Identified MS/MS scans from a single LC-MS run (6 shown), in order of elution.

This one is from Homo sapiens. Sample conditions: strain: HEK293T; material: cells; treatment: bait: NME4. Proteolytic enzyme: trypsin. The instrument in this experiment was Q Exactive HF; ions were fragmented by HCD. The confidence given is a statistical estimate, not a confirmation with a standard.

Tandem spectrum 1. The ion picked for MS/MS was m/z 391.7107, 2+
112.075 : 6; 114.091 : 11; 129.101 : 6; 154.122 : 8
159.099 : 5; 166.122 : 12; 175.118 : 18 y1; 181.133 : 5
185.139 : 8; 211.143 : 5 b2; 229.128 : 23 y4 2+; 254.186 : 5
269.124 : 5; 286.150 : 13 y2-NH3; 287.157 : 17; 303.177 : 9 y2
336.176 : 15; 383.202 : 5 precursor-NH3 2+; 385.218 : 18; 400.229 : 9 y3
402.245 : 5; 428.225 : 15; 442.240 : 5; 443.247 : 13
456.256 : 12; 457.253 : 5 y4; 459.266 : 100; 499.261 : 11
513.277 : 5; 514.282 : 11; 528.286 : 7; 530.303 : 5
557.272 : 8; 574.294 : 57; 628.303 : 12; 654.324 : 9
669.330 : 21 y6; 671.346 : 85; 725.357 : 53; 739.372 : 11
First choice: LPDGPQR (very likely, 90%)
Mods: none | Molecular formula: C33H55N11O11 | Calculated monoisotopic mass: 781.4083 Da

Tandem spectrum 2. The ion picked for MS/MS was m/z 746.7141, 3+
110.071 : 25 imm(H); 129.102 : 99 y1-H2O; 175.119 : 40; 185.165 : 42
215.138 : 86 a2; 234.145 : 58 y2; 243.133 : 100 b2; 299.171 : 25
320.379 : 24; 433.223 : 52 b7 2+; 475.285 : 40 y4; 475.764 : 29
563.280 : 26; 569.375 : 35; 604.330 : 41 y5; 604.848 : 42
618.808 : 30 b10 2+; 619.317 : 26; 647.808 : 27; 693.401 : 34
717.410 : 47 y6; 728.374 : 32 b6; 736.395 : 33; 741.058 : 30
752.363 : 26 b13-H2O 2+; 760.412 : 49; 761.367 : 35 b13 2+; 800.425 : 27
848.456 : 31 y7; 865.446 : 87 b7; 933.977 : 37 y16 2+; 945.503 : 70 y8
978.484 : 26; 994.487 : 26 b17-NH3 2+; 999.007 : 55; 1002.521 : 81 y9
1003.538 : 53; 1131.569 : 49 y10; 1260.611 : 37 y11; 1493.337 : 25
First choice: LEEKVEHLEEGPMIEQLSK (near certain, 99%)
Mods: none | Molecular formula: C97H160N24O34S | Calculated monoisotopic mass: 2237.1249 Da

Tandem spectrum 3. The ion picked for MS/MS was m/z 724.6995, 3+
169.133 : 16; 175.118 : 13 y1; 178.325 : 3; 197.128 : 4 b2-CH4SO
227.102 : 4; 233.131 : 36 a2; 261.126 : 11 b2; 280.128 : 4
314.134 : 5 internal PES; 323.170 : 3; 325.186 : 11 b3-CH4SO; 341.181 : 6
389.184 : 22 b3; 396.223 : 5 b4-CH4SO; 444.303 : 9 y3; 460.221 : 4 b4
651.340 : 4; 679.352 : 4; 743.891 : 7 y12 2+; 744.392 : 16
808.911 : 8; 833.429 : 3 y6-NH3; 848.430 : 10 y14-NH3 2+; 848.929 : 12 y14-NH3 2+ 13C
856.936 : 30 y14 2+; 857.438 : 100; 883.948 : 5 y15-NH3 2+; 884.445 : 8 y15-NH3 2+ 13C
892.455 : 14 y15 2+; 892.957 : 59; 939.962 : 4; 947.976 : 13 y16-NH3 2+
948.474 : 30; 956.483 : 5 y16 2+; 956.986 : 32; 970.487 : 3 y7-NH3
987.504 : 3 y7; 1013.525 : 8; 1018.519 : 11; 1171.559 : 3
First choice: M(+15.99)LQAPESVLAEHYQDLRR (very likely, 90%)
Mods: oxidation on M1 | Molecular formula: C93H150N28O30S | Calculated monoisotopic mass: 2171.0793 Da

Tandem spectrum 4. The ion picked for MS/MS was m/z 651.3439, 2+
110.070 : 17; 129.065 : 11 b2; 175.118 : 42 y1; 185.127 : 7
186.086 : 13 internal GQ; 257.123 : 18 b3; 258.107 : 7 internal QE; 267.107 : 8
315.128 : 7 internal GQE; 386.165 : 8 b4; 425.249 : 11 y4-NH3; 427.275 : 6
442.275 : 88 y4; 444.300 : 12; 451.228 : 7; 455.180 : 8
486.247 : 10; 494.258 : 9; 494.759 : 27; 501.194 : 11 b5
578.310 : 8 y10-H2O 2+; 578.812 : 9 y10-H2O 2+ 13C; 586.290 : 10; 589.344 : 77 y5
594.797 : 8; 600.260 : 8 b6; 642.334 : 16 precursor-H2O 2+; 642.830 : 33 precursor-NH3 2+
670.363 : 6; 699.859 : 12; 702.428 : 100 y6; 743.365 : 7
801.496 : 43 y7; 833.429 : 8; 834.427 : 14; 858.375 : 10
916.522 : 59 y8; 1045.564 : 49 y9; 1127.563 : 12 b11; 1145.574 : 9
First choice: AGQEDVLFPVAR (near certain, 99%)
Mods: none | Molecular formula: C58H92N16O18 | Calculated monoisotopic mass: 1300.6776 Da

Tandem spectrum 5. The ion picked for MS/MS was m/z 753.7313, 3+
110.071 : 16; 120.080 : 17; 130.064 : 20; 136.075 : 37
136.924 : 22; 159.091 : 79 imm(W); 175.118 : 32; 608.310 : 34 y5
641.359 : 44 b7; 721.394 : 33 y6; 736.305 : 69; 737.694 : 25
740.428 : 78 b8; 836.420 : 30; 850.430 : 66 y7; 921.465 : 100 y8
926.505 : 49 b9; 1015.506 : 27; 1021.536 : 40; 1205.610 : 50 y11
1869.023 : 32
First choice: DKGLGGLVWQGQVAELTTQMK (very likely, 90%)
Mods: none | Molecular formula: C99H163N27O31S | Calculated monoisotopic mass: 2258.1729 Da

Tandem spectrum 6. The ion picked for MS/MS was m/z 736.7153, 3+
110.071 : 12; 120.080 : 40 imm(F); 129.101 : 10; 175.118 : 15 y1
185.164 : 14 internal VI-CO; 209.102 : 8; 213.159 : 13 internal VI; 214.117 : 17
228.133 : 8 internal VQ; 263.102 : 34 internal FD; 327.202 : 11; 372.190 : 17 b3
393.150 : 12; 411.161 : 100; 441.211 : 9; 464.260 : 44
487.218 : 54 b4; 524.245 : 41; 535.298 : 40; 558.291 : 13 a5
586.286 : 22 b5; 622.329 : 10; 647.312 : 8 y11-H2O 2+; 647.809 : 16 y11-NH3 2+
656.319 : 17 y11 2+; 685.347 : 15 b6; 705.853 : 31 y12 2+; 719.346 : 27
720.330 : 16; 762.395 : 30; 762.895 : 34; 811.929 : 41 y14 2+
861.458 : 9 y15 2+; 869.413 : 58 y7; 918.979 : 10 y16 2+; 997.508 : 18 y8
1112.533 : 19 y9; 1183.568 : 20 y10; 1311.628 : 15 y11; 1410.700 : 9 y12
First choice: (-17.03)-QLFDVVIVQADKPSFFTDR (near certain, 99%)
Mods: cyclisation to pyroglutamate on the N-terminus | Molecular formula: C103H154N24O30 | Calculated monoisotopic mass: 2207.1263 Da